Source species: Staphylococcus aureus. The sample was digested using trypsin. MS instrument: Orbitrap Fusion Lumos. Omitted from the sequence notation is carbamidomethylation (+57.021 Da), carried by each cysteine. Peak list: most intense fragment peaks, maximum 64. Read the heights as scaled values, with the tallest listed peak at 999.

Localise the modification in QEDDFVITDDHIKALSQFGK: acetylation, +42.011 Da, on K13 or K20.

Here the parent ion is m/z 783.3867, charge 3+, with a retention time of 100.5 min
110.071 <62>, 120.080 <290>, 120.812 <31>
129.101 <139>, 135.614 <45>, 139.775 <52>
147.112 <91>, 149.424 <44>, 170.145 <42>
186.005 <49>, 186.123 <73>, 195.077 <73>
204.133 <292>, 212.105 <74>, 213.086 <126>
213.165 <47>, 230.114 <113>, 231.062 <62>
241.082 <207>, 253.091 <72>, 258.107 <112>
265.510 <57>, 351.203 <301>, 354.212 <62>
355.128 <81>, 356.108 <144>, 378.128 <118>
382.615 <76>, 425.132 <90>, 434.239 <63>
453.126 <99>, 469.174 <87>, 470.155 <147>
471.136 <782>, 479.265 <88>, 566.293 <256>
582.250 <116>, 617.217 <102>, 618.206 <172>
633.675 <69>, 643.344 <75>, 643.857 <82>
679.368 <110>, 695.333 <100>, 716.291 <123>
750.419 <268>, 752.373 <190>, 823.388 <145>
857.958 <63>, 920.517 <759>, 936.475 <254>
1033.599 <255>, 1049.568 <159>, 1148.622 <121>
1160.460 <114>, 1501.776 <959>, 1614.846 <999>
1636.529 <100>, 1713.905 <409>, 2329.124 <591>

The modified residue is K13: QEDDFVITDDHIK(+42.01)ALSQFGK. For y2 at 204.133, y3 at 351.203 and y7 at 750.419, K13 gives a match and placement on K20 gives none.

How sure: strong, 90%
Fragment annotation: 147.112 y1; 204.133 y2; 351.203 y3; 479.265 y4; 566.293 y5; 679.368 y6; 750.419 y7; 920.517 y8; 1033.599 y9; 643.344 y11++; 1501.776 y13; 1614.846 y14; 1713.905 y15; 258.107 b2; 129.101 y1-H2O; 186.123 y2-H2O; 241.082 b2-NH3; 355.128 b3-H2O; 356.108 b3-NH3; 470.155 b4-H2O; 471.136 b4-NH3; 617.217 b5-H2O; 618.206 b5-NH3; 716.291 b6-H2O; 1160.460 b10-H2O; 230.114 a2; 231.062 DD internal; 253.091 DH internal; 378.128 DDF internal; 110.071 immonium H; 120.080 immonium F